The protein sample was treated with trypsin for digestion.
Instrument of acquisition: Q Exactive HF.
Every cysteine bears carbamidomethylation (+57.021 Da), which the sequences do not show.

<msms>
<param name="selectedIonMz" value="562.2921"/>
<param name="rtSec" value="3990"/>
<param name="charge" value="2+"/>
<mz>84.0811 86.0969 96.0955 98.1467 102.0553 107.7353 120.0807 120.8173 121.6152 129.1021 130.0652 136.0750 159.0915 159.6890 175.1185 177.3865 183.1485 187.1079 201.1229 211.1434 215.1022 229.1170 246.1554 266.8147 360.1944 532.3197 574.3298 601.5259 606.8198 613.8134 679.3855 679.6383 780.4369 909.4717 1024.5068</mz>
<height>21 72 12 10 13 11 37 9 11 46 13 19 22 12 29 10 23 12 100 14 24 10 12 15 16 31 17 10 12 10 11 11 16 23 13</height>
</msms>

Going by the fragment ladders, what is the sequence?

The precursor appears at m/z 562.2921 with charge 2+; its neutral mass is 1122.570 Da.

Series: y; read from: C-terminus; start: water plus a proton (19.018):
y1 175.1185: +156.1007 = R
y? 532.3197: +357.2012 = residues left unassigned
y? 679.3855: +147.0658 = F
y? 780.4369: +101.0514 = T
y? 909.4717: +129.0348 = E
y? 1024.5068: +115.0351 = D
Step from the last y ion to MH+: 99.07 = V

Partial sequence: VDETF[357.2012]R.

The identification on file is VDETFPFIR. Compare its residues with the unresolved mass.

The gap of 357.2012 is PFI, calculated 357.205.
Calculated mass 1122.571 Da; observed 1122.570 Da.

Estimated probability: 0.99
Fragment ions: 86.0969: Imm-L/I, 120.0807: Imm-F, 532.3197: y_4, 175.1185: y_1, 215.1022: b_2, 909.4717: y_7, 780.4369: y_6, 1024.5068: y_8, 102.0553: Imm-E, 187.1079: a_2, 679.3855: y_5